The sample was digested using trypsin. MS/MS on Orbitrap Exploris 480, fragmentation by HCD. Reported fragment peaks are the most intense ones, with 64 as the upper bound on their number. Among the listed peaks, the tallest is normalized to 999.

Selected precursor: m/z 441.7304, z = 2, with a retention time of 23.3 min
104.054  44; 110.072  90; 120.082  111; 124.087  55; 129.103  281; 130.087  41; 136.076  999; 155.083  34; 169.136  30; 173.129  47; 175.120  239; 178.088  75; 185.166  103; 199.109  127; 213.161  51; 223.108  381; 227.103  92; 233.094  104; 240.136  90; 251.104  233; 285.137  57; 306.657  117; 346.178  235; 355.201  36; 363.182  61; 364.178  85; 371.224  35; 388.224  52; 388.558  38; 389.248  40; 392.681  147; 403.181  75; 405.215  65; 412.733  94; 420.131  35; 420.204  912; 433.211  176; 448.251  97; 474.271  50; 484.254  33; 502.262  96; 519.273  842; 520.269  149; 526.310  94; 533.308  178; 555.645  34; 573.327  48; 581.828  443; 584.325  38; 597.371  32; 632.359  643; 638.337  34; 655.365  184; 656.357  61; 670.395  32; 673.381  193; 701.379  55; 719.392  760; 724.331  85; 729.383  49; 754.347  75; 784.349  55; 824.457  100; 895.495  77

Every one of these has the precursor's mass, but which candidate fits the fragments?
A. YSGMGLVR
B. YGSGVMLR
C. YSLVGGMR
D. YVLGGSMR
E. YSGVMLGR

C, that is, YSLVGGMR. Number of matched b and y ions: 4 for A, 2 for B, 7 for C, 2 for D and 4 for E.

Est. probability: 99%
Fragment matches:
* 175.120 = y1
* 363.182 = y3
* 420.204 = y4
* 519.273 = y5
* 632.359 = y6
* 719.392 = y7
* 251.104 = b2
* 403.181 = y4-NH3
* 701.379 = y7-H2O
* 233.094 = b2-H2O
* 346.178 = b3-H2O
* 223.108 = a2
* 185.166 = int LV-CO
* 213.161 = int LV
* 104.054 = immonium M
* 136.076 = immonium Y